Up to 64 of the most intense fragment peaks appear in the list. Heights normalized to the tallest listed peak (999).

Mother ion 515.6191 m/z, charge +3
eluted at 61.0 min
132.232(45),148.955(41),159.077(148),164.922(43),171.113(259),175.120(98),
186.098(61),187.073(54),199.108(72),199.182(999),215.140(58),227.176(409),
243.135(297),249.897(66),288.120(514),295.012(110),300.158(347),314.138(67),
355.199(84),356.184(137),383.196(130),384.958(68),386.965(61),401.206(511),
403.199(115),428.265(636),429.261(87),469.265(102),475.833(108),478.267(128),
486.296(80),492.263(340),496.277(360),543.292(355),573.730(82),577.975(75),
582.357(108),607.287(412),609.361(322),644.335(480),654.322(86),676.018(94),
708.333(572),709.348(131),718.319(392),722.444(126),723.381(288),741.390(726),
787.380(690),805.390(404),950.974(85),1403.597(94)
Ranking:
* LLTGELLPTDGM(+15.99)IR | 90%
PTMs: oxidation on M12 | Matched intensity: 70%
Peak assignments: 199.182 [a2]; 741.390 [y7-CH4SO]; 787.380 [y7-H2O]; 428.265 [y4-CH4SO]; 708.333 [y6]; 288.120 [internal TGE]; 401.206 [internal LTGE]; 644.335 [y6-CH4SO]; 607.287 [y5]; 227.176 [b2]; 805.390 [y7]; 496.277 [b5-H2O]; 543.292 [y5-CH4SO]; 300.158 [internal GEL]; 492.263 [y4]; 609.361 [b6-H2O]; 722.444 [b7-H2O]; 403.199 [y7²⁺]; 175.120 [y1]; 314.138 [internal PTD]

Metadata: The sample derives from Homo sapiens. Enzyme: trypsin. The data were collected using HCD fragmentation.